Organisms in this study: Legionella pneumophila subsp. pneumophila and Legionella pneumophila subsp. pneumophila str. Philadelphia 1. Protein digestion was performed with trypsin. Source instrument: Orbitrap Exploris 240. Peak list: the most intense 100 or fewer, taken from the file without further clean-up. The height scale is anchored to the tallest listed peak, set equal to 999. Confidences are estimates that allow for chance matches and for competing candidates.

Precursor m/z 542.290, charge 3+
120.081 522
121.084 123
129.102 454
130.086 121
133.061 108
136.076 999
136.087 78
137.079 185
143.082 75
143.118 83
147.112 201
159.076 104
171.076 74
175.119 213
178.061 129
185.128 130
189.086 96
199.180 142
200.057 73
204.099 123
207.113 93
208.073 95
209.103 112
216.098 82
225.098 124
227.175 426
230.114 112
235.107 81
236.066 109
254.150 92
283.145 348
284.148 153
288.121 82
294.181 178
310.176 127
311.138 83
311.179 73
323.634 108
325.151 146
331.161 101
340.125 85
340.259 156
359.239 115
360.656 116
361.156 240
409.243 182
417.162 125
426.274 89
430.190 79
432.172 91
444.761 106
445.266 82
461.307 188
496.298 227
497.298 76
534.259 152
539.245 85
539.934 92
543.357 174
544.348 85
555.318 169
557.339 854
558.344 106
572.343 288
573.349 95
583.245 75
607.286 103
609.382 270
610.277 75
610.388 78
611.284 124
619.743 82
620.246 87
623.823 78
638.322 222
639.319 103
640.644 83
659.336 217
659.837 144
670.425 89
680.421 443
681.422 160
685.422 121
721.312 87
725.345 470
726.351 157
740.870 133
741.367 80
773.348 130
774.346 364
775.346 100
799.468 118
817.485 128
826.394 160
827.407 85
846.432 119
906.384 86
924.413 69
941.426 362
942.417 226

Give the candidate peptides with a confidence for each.
KLTTQINTSSQEFK (confidence 0.99)

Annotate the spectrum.
120.081 = imm F, 121.084 = imm F 13C, 129.102 = y(1)-H2O, 130.086 = y(1)-NH3, 147.112 = y(1), 294.181 = y(2), 426.274 = b(4)-H2O, 534.259 = y(4)-NH3, 544.348 = a(5), 555.318 = b(5)-NH3, 572.343 = b(5), 573.349 = b(5) 13C, 638.322 = y(5), 685.422 = b(6), 725.345 = y(6), 726.351 = y(6) 13C, 799.468 = b(7), 826.394 = y(7)